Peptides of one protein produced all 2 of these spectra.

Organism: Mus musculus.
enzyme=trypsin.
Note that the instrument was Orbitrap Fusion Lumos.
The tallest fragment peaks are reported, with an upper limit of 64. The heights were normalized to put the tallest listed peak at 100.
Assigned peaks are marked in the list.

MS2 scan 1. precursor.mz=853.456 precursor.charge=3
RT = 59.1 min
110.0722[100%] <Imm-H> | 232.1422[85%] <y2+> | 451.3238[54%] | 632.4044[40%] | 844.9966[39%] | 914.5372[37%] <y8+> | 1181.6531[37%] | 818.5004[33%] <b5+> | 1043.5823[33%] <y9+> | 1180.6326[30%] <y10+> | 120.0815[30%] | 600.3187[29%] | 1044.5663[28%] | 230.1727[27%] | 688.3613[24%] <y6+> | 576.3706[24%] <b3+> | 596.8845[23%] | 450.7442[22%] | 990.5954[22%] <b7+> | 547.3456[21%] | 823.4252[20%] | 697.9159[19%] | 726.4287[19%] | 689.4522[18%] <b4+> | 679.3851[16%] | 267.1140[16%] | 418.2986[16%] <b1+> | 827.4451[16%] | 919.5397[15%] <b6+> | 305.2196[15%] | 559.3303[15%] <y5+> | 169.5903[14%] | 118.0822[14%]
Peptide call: (+304.21)-LGTLETAC(+57.02)EVHEILEVLDGR
Conf.: 99%

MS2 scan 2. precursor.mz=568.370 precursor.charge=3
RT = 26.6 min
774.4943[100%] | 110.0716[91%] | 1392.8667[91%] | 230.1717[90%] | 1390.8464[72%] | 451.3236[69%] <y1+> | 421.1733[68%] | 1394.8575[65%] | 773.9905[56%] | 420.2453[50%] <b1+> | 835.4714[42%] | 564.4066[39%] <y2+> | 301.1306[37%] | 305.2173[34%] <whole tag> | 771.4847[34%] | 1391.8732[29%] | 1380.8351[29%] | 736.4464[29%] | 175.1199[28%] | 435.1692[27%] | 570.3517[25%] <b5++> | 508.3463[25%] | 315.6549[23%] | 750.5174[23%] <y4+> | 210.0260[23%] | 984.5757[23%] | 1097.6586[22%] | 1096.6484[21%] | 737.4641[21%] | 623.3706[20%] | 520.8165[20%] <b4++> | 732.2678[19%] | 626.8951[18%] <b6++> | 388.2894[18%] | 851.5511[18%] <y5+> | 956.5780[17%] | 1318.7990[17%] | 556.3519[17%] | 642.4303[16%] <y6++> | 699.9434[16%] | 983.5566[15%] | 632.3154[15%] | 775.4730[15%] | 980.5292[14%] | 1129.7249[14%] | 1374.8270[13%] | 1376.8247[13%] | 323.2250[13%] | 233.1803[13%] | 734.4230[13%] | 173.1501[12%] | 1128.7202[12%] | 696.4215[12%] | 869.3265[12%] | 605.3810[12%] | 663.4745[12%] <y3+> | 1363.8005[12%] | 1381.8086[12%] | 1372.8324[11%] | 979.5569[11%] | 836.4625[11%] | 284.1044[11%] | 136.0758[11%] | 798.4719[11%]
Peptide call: (+304.21)-DK(+304.21)TSVIK(+304.21)
Conf.: 99%

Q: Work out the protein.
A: Coiled-coil and C2 domain-containing protein 1A (Cc2d1a, Q8K1A6).

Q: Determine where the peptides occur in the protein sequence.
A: DKTSVIK (690-696), LGTLETACEVHEILEVLDGR (751-770).

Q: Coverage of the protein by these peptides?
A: 27 of 943 residues, which is 3%.